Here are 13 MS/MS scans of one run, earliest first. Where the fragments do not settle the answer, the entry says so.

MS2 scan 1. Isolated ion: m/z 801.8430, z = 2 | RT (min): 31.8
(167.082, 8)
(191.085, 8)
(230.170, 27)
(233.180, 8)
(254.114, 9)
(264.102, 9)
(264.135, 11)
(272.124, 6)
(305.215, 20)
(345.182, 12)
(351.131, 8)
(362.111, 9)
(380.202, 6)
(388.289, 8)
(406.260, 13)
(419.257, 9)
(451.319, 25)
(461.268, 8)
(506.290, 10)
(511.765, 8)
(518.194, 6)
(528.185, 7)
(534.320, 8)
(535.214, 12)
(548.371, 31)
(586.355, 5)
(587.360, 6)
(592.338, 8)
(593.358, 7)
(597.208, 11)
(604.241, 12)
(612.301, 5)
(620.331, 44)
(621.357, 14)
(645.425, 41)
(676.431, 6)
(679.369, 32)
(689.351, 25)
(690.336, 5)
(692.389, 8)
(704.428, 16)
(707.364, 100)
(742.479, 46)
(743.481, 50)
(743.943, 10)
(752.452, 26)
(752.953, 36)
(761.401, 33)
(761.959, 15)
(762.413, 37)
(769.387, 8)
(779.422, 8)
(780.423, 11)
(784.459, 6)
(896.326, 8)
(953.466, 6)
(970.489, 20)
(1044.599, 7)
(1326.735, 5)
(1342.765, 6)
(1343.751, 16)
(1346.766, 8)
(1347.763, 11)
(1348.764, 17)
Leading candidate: [+304.2071]-NSNSPPS[+79.9663]PSSMN
Confidence in the match: 0.99
Calculated monoisotopic mass: 1601.6717 Da | Share of listed intensity explained: 34%
Explained peaks: 707.364 is b4, 620.331 is b3, 679.369 is a4, 689.351 is b4-H2O, 305.215 is tag ion, 970.489 is b7-H3PO4, 535.214 is y5, 604.241 is y6-H3PO4, 506.290 is b2, 254.114 is internal PSS-H2O, 264.102 is y2, 362.111 is internal PPS[+79.9663], 419.257 is b1, 592.338 is a3, 351.131 is y3, 896.326 is y8, 272.124 is internal PSS, 518.194 is y5-NH3, 690.336 is b4-NH3

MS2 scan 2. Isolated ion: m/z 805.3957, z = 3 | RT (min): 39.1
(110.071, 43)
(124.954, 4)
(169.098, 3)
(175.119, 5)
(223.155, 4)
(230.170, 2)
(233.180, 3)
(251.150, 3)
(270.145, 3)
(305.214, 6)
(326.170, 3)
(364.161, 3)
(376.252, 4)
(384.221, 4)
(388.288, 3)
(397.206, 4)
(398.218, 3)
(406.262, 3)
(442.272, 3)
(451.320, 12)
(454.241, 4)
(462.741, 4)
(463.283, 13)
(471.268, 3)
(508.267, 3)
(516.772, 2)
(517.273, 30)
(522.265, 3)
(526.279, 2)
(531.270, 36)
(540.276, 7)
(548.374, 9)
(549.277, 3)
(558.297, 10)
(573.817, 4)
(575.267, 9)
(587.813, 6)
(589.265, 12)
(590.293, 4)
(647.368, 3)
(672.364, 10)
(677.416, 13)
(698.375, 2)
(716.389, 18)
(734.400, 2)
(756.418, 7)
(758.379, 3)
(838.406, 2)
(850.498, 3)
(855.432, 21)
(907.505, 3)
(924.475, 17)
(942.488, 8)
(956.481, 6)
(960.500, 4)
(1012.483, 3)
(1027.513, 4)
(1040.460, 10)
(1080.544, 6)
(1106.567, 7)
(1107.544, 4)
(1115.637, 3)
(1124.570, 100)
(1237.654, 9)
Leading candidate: [+304.2071]-ASPSS[+79.9663]PEHLPATPAESPAQR
Confidence in the match: 0.98
Calculated monoisotopic mass: 2413.1600 Da | Share of listed intensity explained: 58%
Explained peaks: 1124.570 is y11, 110.071 is Imm-H, 855.432 is y8, 716.389 is b5-H3PO4, 463.283 is b2, 589.265 is b8(2+), 558.297 is y5, 1040.460 is b7, 1237.654 is y12, 942.488 is b7-H3PO4, 540.276 is b8-H3PO4(2+), 1106.567 is y11-H2O, 305.214 is tag ion, 956.481 is y9, 175.119 is y1, 1027.513 is y10, 223.155 is internal HL-CO, 376.252 is b1, 1107.544 is y11-NH3, 454.241 is y4-NH3, 169.098 is internal PA, 364.161 is internal PEH, 647.368 is b4, 758.379 is y7, 251.150 is internal HL, 270.145 is internal PAT, 471.268 is y4, 838.406 is y8-NH3

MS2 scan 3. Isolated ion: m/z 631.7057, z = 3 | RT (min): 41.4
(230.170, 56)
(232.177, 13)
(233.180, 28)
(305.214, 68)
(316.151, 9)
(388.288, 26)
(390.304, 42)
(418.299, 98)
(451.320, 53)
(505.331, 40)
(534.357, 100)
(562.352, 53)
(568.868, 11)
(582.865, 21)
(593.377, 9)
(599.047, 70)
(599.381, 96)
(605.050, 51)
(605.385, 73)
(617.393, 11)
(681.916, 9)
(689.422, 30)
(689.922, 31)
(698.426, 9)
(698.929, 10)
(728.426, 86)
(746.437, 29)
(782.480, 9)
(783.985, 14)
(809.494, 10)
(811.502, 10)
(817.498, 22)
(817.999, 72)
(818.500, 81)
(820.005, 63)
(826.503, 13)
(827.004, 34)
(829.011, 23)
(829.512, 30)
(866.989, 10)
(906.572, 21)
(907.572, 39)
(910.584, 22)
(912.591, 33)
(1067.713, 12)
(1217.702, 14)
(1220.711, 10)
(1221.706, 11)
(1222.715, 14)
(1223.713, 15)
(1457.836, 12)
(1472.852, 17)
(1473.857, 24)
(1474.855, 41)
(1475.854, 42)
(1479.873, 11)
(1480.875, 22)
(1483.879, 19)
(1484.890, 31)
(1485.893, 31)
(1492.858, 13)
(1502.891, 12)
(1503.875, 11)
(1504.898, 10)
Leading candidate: [+304.2071]-ISGPS[+79.9663]PSK[+304.2071]K[+304.2071]
Confidence in the match: 0.99
Calculated monoisotopic mass: 1892.0954 Da | Share of listed intensity explained: 40%
Explained peaks: 534.357 is y4(2+), 418.299 is b1, 599.381 is precursor-H3PO4(3+) M+1, 728.426 is b5-H3PO4, 599.047 is precursor-H3PO4(3+), 305.214 is tag ion, 451.320 is y1, 562.352 is b3, 390.304 is a1, 505.331 is b2, 689.922 is y8-H3PO4(2+) M+1, 689.422 is y8-H3PO4(2+), 1067.713 is y4, 568.868 is y5-H3PO4(2+), 617.393 is y6-H3PO4(2+)

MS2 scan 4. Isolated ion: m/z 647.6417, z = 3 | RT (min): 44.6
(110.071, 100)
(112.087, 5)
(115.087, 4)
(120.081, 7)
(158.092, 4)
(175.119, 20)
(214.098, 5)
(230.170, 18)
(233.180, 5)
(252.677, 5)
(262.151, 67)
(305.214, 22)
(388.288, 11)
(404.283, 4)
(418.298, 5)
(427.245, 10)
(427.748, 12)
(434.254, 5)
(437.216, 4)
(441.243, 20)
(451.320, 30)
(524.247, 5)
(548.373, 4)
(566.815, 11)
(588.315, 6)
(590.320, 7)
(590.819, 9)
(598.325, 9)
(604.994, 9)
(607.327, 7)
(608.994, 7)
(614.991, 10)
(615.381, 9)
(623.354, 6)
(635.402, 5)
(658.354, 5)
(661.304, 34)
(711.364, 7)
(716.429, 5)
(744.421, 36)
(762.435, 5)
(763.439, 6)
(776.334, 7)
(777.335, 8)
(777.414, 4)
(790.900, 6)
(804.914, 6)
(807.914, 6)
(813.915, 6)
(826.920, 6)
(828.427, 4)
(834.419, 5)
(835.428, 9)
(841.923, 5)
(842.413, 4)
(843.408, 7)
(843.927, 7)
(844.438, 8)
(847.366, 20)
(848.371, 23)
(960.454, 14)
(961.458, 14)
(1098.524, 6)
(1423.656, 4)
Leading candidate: [+304.2071]-IS[+79.9663]QEHLADHFDSR isolated at M+2
Confidence in the match: 0.99
Calculated monoisotopic mass: 1937.8957 Da | Share of listed intensity explained: 58%
Explained peaks: 110.071 is Imm-H, 262.151 is y2, 744.421 is b4-H3PO4, 661.304 is y5, 848.371 is y7 M+1, 305.214 is tag ion, 847.366 is y7, 441.243 is b5-H3PO4(2+), 175.119 is y1, 961.458 is b5-H2O, 960.454 is y8, 590.819 is b8-H3PO4(2+), 615.381 is b3-H3PO4, 777.335 is y6 M+1, 120.081 is Imm-F, 776.334 is y6, 418.298 is b1, 524.247 is y4, 112.087 is Imm-R-NH3, 158.092 is y1-NH3, 437.216 is internal HLAD

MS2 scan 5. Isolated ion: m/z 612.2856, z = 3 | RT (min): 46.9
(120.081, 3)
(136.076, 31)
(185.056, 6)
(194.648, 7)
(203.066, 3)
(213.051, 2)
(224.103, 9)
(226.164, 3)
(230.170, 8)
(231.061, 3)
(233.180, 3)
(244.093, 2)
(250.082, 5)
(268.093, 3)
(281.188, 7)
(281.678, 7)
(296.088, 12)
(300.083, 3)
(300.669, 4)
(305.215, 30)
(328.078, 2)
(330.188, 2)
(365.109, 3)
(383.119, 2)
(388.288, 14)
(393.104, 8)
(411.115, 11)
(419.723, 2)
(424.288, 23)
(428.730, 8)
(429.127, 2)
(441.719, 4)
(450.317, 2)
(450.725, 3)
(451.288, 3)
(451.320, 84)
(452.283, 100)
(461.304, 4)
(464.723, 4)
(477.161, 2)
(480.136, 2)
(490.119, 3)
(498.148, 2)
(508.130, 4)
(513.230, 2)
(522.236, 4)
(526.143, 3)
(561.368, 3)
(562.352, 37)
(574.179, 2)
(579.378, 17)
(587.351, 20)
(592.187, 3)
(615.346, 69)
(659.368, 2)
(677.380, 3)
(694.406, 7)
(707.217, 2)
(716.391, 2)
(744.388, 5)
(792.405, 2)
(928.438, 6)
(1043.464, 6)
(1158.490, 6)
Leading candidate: [+304.2071]-FYES[+79.9663]DDDQK[+304.2071]
Confidence in the match: 0.99
Calculated monoisotopic mass: 1833.8319 Da | Share of listed intensity explained: 73%
Explained peaks: 452.283 is b1, 451.320 is y1, 615.346 is b2, 562.352 is y2-NH3, 136.076 is Imm-Y, 305.215 is tag ion, 424.288 is a1, 587.351 is a2, 579.378 is y2, 694.406 is y3, 281.678 is y2-NH3(2+), 1158.490 is b7-H3PO4, 928.438 is b5-H3PO4, 1043.464 is b6-H3PO4, 744.388 is b3, 677.380 is y3-NH3, 561.368 is y2-H2O, 231.061 is internal DD, 203.066 is internal DD-CO, 226.164 is y1(2+), 120.081 is Imm-F, 716.391 is a3, 244.093 is internal DQ, 792.405 is y4-NH3

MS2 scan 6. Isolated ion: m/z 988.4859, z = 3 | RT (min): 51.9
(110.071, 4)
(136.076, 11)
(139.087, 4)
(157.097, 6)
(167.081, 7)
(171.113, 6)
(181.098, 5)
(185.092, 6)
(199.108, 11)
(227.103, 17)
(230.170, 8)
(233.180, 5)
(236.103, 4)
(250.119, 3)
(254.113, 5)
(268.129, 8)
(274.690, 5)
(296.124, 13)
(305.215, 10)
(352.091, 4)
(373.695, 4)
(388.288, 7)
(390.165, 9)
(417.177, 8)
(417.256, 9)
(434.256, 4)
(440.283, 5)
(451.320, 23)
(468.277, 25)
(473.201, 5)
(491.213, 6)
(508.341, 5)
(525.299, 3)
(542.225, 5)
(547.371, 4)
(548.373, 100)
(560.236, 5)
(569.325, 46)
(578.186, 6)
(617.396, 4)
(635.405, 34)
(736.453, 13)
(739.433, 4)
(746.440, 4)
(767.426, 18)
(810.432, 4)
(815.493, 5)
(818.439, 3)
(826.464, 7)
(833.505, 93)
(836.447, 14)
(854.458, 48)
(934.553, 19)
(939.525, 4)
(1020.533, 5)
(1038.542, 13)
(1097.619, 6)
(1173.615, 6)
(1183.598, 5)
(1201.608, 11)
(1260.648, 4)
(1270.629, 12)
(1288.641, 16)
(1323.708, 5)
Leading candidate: [+304.2071]-YTPTSPSYSPSS[+79.9663]PEYTPTSPK[+304.2071] isolated at M+1
Confidence in the match: 0.80
Lower-ranked matches: [+304.2071]-YTPTSPSYSPS[+79.9663]SPEYTPTSPK[+304.2071] isolated at M+1 [0.15]
Explained peaks, assuming the first: 548.373 is y2, 833.505 is y5, 854.458 is b5, 569.325 is b2, 635.405 is y3, 468.277 is b1, 451.320 is y1, 934.553 is y6, 767.426 is b4, 227.103 is internal PE, 1288.641 is b9, 836.447 is b5-H2O, 1038.542 is b7, 736.453 is y4, 1270.629 is b9-H2O, 199.108 is internal TP, 136.076 is Imm-Y, 1201.608 is b8, 305.215 is tag ion, 390.165 is internal PEY, 417.256 is y5(2+), 167.081 is internal SP-H2O, 826.464 is a5, 185.092 is internal SP, 1173.615 is a8, 578.186 is internal PSS[+79.9663]PE, 491.213 is internal PEYT, 1097.619 is y7, 157.097 is internal SP-CO, 171.113 is internal TP-CO, 181.098 is internal TP-H2O, 1183.598 is b8-H2O, 274.690 is y2(2+), 1020.533 is b7-H2O, 815.493 is y5-H2O, 1323.708 is y9, 440.283 is a1, 739.433 is a4, 617.396 is y3-H2O, 1260.648 is a9, 352.091 is internal PSS[+79.9663]

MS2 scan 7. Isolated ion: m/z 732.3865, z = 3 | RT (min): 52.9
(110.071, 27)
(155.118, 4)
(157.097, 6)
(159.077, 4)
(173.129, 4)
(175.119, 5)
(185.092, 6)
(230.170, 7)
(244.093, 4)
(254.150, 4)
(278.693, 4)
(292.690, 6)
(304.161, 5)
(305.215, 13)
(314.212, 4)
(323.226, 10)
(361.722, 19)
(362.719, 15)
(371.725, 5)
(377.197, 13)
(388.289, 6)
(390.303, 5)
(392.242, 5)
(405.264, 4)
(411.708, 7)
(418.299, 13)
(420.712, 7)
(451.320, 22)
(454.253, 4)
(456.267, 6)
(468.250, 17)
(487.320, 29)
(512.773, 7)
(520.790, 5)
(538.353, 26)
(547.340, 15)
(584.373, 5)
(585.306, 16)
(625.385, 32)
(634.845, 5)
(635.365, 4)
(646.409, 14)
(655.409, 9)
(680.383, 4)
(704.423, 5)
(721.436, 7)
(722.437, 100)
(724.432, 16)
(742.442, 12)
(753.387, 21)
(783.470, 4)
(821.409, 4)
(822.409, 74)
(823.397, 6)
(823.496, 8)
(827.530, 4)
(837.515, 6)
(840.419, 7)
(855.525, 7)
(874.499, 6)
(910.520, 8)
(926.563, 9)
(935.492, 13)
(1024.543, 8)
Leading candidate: [+304.2071]-IS[+79.9663]PASIASSSSTPSSK[+304.2071]
Confidence in the match: 0.99
Calculated monoisotopic mass: 2194.1379 Da | Share of listed intensity explained: 60%
Explained peaks: 722.437 is y4, 822.409 is b5-H2O, 625.385 is y3, 487.320 is b2-H3PO4, 538.353 is y2, 451.320 is y1, 753.387 is b4, 361.722 is y4(2+), 935.492 is b6-H2O, 418.299 is b1, 305.215 is tag ion, 742.442 is b5-H3PO4, 655.409 is b4-H3PO4, 926.563 is b7-H3PO4, 1024.543 is b7, 910.520 is y6, 840.419 is b5, 855.525 is b6-H3PO4, 185.092 is internal PS, 157.097 is internal PS-CO, 584.373 is b3-H3PO4, 704.423 is y4-H2O, 390.303 is a1, 159.077 is internal AS

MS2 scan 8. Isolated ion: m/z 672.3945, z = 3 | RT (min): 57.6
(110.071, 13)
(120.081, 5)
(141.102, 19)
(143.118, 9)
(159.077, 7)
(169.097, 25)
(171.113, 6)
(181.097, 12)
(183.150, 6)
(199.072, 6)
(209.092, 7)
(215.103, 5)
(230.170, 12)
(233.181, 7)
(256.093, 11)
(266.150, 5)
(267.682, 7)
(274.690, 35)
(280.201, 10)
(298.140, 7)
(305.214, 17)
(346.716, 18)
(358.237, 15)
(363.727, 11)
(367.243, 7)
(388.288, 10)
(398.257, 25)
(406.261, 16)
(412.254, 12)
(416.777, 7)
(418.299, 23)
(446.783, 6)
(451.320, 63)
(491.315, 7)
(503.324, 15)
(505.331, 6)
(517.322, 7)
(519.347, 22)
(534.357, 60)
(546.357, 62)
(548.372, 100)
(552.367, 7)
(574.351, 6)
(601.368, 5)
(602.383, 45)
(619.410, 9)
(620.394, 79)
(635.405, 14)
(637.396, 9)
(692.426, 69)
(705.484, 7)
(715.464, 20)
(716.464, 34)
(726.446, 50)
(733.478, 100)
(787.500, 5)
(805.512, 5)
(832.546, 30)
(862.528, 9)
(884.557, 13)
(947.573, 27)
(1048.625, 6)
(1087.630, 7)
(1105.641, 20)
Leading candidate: [+304.2071]-LQPT[+79.9663]PPIPAPAPK[+304.2071]
Confidence in the match: 0.99
Calculated monoisotopic mass: 2014.1513 Da | Share of listed intensity explained: 35%
Explained peaks: 548.372 is y2, 451.320 is y1, 546.357 is b2, 726.446 is b4-H3PO4, 602.383 is y3-NH3, 274.690 is y2(2+), 716.464 is y4, 418.299 is b1, 305.214 is tag ion, 884.557 is y6, 619.410 is y3, 266.150 is internal PAP, 787.500 is y5

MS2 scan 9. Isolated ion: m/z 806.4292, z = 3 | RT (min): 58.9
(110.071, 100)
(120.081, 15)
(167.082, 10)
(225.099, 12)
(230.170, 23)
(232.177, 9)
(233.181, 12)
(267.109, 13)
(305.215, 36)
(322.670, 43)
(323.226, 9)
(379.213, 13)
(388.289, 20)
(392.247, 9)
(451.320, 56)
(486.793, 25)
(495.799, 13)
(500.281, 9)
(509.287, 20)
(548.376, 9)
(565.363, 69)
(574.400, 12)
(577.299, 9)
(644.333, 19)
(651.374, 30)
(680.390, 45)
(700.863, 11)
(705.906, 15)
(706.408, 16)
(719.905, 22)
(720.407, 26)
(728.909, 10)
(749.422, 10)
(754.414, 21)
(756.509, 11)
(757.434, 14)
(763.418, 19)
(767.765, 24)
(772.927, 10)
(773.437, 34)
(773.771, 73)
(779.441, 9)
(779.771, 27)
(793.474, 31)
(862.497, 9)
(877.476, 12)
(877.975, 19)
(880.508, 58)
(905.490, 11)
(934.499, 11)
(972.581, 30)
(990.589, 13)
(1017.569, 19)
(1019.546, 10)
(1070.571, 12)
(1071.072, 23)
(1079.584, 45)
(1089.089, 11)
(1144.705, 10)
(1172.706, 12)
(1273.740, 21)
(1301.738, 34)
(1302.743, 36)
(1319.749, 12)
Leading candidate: [+304.2071]-LRLS[+79.9663]TDTVEHSLDNK[+304.2071] isolated at M+1
Confidence in the match: 0.50
Lower-ranked matches: [+304.2071]-LRLSTDT[+79.9663]VEHSLDNK[+304.2071] isolated at M+1 [0.35]; [+304.2071]-LRLST[+79.9663]DTVEHSLDNK[+304.2071] isolated at M+1 [0.10]
Explained peaks, assuming the first: 110.071 is Imm-H, 773.771 is precursor-H3PO4(3+) M+1, 565.363 is y2, 880.508 is y5, 451.320 is y1, 680.390 is y3, 305.215 is tag ion, 1302.743 is b9-H3PO4 M+1, 773.437 is precursor-H3PO4(3+), 1301.738 is b9-H3PO4, 793.474 is y4, 972.581 is b6-H3PO4, 651.374 is b9-H3PO4(2+), 720.407 is b10-H3PO4(2+) M+1, 486.793 is b6-H3PO4(2+), 719.905 is b10-H3PO4(2+), 509.287 is y6(2+), 877.975 is b13-H3PO4(2+) M+1, 763.418 is b11-H3PO4(2+), 1017.569 is y6, 267.109 is internal EH, 1172.706 is b8-H3PO4, 877.476 is b13-H3PO4(2+), 225.099 is internal HS, 574.400 is b2, 934.499 is b14-H3PO4(2+), 756.509 is b4-H3PO4, 862.497 is y5-H2O, 500.281 is y6-H2O(2+), 577.299 is b7-H2O(2+)

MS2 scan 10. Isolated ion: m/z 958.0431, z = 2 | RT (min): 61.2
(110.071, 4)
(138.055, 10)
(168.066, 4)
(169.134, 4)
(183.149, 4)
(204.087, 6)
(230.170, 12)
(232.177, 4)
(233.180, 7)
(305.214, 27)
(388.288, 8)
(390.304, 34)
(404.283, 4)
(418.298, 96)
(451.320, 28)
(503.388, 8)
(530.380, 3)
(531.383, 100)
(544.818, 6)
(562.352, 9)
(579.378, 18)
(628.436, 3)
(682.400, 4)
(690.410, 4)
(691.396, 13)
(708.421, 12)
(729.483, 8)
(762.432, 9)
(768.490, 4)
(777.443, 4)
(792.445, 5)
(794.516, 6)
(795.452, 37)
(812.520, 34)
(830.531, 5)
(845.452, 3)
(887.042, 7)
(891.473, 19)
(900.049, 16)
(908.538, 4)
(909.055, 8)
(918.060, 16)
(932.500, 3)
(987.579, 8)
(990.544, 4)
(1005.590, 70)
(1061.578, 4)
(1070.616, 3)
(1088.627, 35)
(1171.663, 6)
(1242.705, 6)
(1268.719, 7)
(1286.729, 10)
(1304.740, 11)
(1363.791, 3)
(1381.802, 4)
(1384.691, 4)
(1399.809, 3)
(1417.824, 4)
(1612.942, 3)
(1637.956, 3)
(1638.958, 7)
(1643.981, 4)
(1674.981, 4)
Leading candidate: [+304.2071]-ILPTT[+79.9663]PISEQK[+304.2071]
Confidence in the match: 0.99
Calculated monoisotopic mass: 1914.0724 Da | Share of listed intensity explained: 70%
Explained peaks: 531.383 is b2, 418.298 is b1, 1005.590 is y6, 795.452 is y4, 1088.627 is y7-H3PO4, 390.304 is a1, 812.520 is b5-H3PO4, 451.320 is y1, 305.214 is tag ion, 579.378 is y2, 691.396 is y3-NH3, 708.421 is y3, 1286.729 is y9-H3PO4, 562.352 is y2-NH3, 909.055 is precursor-H3PO4(2+), 503.388 is a2, 729.483 is b4, 987.579 is y6-H2O, 544.818 is y7-H3PO4(2+), 777.443 is y4-H2O, 908.538 is y5, 690.410 is y3-H2O, 628.436 is b3, 1399.809 is y10-H3PO4

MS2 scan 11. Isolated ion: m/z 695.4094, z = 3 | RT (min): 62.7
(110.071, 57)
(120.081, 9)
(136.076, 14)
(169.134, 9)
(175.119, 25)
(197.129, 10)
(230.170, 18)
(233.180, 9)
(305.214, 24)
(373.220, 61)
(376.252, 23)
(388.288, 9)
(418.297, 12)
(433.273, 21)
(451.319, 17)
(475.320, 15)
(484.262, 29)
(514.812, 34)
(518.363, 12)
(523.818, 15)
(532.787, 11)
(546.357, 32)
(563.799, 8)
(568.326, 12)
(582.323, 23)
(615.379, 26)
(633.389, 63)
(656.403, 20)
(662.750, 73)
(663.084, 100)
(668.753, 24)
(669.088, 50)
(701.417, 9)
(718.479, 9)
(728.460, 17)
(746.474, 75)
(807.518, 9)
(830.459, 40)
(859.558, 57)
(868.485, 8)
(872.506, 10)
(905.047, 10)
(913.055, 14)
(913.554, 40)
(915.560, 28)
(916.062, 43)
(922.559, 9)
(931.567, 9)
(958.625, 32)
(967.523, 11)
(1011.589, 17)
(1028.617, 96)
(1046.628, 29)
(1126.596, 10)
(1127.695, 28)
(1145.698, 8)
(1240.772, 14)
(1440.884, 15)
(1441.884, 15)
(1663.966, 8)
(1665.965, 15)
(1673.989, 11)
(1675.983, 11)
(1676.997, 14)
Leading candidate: [+304.2071]-AGISLIVPGK[+304.2071]S[+79.9663]PTR
Confidence in the match: 0.99
Calculated monoisotopic mass: 2083.2052 Da | Share of listed intensity explained: 57%
Explained peaks: 663.084 is precursor-H3PO4(3+) M+1, 1028.617 is y7-H3PO4, 746.474 is b5, 662.750 is precursor-H3PO4(3+), 633.389 is b4, 373.220 is y3, 859.558 is b6, 514.812 is y7-H3PO4(2+), 958.625 is b7, 546.357 is b3, 1127.695 is y8-H3PO4, 615.379 is b4-H2O, 175.119 is y1, 305.214 is tag ion, 376.252 is b1, 433.273 is b2, 728.460 is b5-H2O, 1441.884 is y11-H3PO4 M+1, 1440.884 is y11-H3PO4, 1240.772 is y9-H3PO4, 518.363 is a3, 197.129 is internal VP, 1126.596 is y7, 169.134 is internal VP-CO, 807.518 is b11-H3PO4(2+), 718.479 is a5, 931.567 is y6-H3PO4, 563.799 is y7(2+)

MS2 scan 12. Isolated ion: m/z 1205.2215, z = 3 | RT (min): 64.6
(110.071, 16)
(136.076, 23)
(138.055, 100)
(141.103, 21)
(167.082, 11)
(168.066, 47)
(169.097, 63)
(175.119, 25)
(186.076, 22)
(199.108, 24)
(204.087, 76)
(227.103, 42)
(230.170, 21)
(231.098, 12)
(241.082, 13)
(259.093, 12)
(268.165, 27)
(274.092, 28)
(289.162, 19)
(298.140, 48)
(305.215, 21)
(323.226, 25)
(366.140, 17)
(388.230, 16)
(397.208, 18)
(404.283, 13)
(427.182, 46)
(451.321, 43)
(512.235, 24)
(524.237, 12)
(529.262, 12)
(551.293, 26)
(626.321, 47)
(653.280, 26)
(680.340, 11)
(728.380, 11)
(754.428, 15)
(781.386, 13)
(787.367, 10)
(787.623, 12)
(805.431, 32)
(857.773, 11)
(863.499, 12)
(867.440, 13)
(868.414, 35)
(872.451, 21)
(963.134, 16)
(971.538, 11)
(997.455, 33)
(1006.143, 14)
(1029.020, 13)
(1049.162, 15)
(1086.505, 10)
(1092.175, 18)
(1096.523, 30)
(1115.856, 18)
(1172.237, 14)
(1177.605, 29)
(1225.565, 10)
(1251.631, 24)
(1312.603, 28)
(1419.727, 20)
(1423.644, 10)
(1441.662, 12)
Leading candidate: [+304.2071]-M[+15.9949]LS[+79.9663]VQC[+57.0215]AT[+79.9663]PSPPTSPASPAPPANPLSSESPR isolated at M+2
Confidence in the match: 0.20
Lower-ranked matches: [+304.2071]-M[+15.9949]LSVQC[+57.0215]AT[+79.9663]PS[+79.9663]PPTSPASPAPPANPLSSESPR isolated at M+2 [0.15]; [+304.2071]-M[+15.9949]LS[+79.9663]VQC[+57.0215]ATPS[+79.9663]PPTSPASPAPPANPLSSESPR isolated at M+2 [0.10]
Explained peaks, assuming the first: 626.321 is y12(2+), 175.119 is y1, 1251.631 is y12, 872.451 is y8, 305.215 is tag ion, 1419.727 is y14, 1029.020 is y21(2+), 529.262 is y10(2+)

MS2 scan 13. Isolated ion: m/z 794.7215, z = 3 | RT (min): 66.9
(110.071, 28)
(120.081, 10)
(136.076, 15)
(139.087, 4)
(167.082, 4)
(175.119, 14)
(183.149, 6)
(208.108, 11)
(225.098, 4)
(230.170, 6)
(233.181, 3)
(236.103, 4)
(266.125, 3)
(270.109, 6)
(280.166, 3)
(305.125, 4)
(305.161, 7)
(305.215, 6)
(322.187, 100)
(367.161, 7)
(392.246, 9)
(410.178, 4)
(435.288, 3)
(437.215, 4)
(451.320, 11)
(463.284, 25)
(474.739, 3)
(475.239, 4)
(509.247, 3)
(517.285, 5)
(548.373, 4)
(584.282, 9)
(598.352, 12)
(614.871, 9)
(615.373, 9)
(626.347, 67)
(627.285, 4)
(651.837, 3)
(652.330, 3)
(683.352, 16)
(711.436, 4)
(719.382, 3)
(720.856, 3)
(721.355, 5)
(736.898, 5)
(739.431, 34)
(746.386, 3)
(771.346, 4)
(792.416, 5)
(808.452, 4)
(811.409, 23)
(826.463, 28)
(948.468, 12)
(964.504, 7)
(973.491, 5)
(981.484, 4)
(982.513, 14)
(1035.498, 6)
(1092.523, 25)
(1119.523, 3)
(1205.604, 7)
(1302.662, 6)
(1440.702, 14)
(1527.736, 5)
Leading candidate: [+304.2071]-SAYISSS[+79.9663]PLGSHQVFDFR
Confidence in the match: 0.90
Lower-ranked matches: [+304.2071]-SAYISS[+79.9663]SPLGSHQVFDFR [0.10]
Calculated monoisotopic mass: 2381.1378 Da | Share of listed intensity explained: 75%
Explained peaks, assuming the first: 322.187 is y2, 626.347 is b3, 739.431 is b4, 826.463 is b5, 110.071 is Imm-H, 463.284 is b2, 1092.523 is y9, 811.409 is y6, 683.352 is y5, 136.076 is Imm-Y, 175.119 is y1, 982.513 is b7-H3PO4, 948.468 is y7, 598.352 is a3, 120.081 is Imm-F, 584.282 is y4, 392.246 is b1, 1205.604 is y10, 305.161 is y2-NH3, 1302.662 is y11, 305.215 is tag ion, 1035.498 is y8, 808.452 is b5-H2O, 410.178 is internal GSHQ, 437.215 is y3, 711.436 is a4, 225.098 is internal SH, 475.239 is y7(2+) M+1, 435.288 is a2, 266.125 is internal HQ, 651.837 is y11(2+), 509.247 is y8-H2O(2+), 474.739 is y7(2+)

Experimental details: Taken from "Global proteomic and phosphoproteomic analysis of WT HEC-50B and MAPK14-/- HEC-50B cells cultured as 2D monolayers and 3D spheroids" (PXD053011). Material from Homo sapiens was analysed. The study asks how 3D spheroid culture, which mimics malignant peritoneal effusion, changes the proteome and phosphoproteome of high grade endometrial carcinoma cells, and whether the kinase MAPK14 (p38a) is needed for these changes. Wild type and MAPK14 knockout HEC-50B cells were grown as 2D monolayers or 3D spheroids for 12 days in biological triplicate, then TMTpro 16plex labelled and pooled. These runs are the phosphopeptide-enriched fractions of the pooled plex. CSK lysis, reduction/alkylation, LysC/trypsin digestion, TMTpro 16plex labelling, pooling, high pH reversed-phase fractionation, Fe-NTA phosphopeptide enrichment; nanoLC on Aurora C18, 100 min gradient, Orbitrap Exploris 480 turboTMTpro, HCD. Experimental condition: strain: HEC-50B; material: cells; time: 12 days culture; extract: phosphopeptides (Fe-NTA enrichment); mixed conditions: wild type and MAPK14 knockout, 2D monolayer and 3D spheroid; fraction: 4. Protein cleavage by trypsin. Acquired on Orbitrap Exploris 480 with HCD.